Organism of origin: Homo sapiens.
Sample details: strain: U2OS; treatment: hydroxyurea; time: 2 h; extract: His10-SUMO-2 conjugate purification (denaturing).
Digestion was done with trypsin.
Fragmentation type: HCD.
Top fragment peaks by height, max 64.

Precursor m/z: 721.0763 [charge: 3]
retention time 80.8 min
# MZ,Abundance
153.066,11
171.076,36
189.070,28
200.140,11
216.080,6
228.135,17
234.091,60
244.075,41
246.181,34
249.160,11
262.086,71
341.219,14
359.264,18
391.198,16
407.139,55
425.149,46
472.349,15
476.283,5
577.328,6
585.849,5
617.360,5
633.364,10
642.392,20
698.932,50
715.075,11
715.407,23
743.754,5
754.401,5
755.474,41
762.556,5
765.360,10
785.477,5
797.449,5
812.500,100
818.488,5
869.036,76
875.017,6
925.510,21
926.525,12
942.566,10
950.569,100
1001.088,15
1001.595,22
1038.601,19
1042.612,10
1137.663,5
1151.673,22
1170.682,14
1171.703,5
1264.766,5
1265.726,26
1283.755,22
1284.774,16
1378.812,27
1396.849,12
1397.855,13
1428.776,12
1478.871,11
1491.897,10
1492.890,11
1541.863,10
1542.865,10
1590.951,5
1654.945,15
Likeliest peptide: C[+57.0215]TYLNILLQTRSPEILVK
ID confidence: 0.99
Modified residues: carbamidomethylation on C1; From protein: Serine/threonine-protein phosphatase 1 regulatory subunit 10 (PPP1R10, Q96QC0); Location: 48-65; Residues whose order the peaks leave open: T10-R11, S12-E14, V17-K18
Identified fragments: internal LN-CO 200.140, internal LN 228.135, a2 234.091, b2-H2O 244.075, y2 246.181, b2 262.086, internal LNI 341.219, y3 359.264, internal YLN 391.198, b3-H2O 407.139, b3 425.149, y4 472.349, y10-NH3++ 577.328, y10++ 585.849, y11++ 642.392, y12++ 698.932, precursor-H2O+++ 715.075, precursor-NH3+++ 715.407, y13++ 755.474, b6 765.360, y7 785.477, y14++ 812.500, y15++ 869.036, y16++ 950.569, y17++ 1001.088, y17++ M+1 1001.595, y9 1042.612, y10 1170.682, y11 1283.755, y12 1396.849, y12 M+1 1397.855, y13-NH3 1492.890